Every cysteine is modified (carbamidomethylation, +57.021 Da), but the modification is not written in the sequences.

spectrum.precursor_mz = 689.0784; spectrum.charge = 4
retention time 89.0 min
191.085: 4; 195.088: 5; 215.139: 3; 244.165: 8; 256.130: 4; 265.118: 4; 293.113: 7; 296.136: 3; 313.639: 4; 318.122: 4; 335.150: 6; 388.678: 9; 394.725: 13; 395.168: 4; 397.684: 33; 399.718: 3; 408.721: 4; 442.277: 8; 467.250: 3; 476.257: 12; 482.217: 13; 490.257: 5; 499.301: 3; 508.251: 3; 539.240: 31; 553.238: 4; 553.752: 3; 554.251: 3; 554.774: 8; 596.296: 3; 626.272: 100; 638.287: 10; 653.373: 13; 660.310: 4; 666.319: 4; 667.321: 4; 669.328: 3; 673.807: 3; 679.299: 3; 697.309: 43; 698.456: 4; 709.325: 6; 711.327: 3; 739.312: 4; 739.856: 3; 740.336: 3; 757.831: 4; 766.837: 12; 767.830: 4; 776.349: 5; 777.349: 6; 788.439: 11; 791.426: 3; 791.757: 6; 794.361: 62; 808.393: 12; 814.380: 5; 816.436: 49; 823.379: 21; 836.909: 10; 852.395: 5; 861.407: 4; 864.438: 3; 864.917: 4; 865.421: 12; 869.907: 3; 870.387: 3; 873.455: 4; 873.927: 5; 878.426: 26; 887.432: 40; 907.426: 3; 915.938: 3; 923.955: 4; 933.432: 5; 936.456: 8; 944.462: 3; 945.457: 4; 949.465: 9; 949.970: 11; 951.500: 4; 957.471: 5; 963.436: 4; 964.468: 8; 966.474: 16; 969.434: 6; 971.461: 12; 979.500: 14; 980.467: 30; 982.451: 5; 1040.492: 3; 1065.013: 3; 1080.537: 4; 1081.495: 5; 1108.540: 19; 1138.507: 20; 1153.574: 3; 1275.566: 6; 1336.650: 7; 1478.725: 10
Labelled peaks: {"335.150": "y2 +CR", "482.217": "y3 +F", "539.240": "y4 +G", "626.272": "y5 +S", "313.639": "y5(2+)", "697.309": "y6 +A", "794.361": "y7 +P", "397.684": "y7(2+)", "1081.495": "y9 +TW", "1138.507": "y10 +G", "1275.566": "y11 +H", "638.287": "y11(2+)", "673.807": "y12(2+) +A", "709.325": "y13(2+) +A", "766.837": "y14(2+) +D", "823.379": "y15(2+) +L", "969.434": "y17(2+) +YE", "442.277": "b4", "499.301": "b5 +G", "653.373": "b7 +PG", "816.436": "b8 +Y", "408.721": "b8(2+)", "979.500": "b9 +Y", "490.257": "b9(2+)", "1108.540": "b10 +E", "554.774": "b10(2+)", "1336.650": "b12 +LD", "1478.725": "b14 +AA", "808.393": "b15(2+) +H", "836.909": "b16(2+) +G", "887.432": "b17(2+) +T", "980.467": "b18(2+) +W", "318.122": "y2-NH3", "679.299": "y6-H2O", "776.349": "y7-H2O", "388.678": "y7-H2O(2+)", "757.831": "y14-H2O(2+)", "814.380": "y15-H2O(2+)", "399.718": "b8-H2O(2+)", "660.310": "b12-NH3(2+)", "878.426": "b17-H2O(2+)", "971.461": "b18-H2O(2+)", "788.439": "a8", "951.500": "a9", "195.088": "internal HG", "215.139": "internal TL", "256.130": "internal PAS", "265.118": "internal YE-CO", "293.113": "internal YE", "296.136": "internal HGT", "395.168": "internal DAAH"}
Peptide call: ATLRGPGYYELDAAHGTWPASGFCR - near certain, 99%
Chemical formula: C123H177N35O36S | Theoretical neutral mass: 2752.2816 Da | Precursor error: +1.0 ppm | Share of listed intensity explained: 75% | Bonds covered: 19 of 24 | Residues the ladder does not order: A1-R4, P6-G7, C24-R25

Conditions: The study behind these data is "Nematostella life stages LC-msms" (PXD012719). The biological source of the sample is Nematostella vectensis. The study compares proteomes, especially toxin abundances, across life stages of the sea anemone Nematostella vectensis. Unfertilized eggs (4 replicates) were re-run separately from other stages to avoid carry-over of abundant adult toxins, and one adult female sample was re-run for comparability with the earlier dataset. The digesting enzyme was trypsin. Recorded with HCD fragmentation (instrument: Q Exactive).